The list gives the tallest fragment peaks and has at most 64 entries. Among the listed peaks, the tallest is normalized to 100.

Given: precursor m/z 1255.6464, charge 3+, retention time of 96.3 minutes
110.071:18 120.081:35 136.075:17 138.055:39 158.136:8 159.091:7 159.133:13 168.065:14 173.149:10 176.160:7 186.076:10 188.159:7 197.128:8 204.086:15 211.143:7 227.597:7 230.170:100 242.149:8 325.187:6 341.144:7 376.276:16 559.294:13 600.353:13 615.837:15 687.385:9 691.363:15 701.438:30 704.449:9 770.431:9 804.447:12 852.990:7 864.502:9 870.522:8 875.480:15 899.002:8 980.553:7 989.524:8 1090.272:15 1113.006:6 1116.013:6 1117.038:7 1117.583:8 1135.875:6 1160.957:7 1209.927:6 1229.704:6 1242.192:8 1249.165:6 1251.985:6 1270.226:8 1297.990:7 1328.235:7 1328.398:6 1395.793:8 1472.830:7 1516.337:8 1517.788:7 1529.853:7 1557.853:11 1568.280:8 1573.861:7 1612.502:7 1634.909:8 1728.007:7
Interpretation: [TMT6plex]-AFAGDIANQLATDAVQIFGGYGFNTEYPVEK[TMT6plex]
Match confidence: 90%
Calculated monoisotopic mass: 3763.9139 Da
Error: +0.9 ppm
Intensity explained: 36%
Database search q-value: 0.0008
Species: Mus musculus
Precursor neutral mass: 3763.917 Da
Residues the ladder does not order: A1-D5, L10-D13, A14-E26, P28-E30
Peaks accounted for: 120.081 is immonium F | 136.075 is immonium Y | 230.170 is cleaved tag | 376.276 is y1 | 691.363 is b5 | 701.438 is y4 | 804.447 is b6 | 864.502 is y5 | 875.480 is b7 | 989.524 is b8 | 1117.583 is b9 | 1517.788 is b13

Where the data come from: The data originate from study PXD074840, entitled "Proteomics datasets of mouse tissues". Taxon: Mus musculus. Sample details: strain: C57BL/6N; sex: male and female mixed in TMT set. Proteolysis: trypsin. Fragment spectra were generated by HCD and measured on Orbitrap Exploris 240.